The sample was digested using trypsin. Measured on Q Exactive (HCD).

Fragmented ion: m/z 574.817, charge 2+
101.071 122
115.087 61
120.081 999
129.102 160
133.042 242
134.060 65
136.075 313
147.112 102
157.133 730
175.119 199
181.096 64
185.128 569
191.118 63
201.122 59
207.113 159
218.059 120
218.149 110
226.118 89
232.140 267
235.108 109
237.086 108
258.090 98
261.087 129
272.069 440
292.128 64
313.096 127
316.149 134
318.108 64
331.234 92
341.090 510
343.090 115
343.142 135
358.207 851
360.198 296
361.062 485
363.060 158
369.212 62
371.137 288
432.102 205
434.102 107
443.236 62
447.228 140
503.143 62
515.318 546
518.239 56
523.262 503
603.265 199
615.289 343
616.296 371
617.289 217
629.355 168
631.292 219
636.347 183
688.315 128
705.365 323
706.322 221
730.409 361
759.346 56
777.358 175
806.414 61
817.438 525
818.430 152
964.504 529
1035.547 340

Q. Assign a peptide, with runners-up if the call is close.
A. IAFSTNPSLAK
P(correct): 99%

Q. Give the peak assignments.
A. immonium F = 120.081, a2 = 157.133, b2 = 185.128, y5 = 515.318, y9 = 964.504, y8 = 817.438, y7 = 730.409, y10 = 1035.547, b6-NH3 = 617.289, y6 = 629.355, y1-H2O = 129.102, y2 = 218.149, y1 = 147.112, y3 = 331.234, internal PSLA = 369.212, y2-NH3 = 201.122

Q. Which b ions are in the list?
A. b2.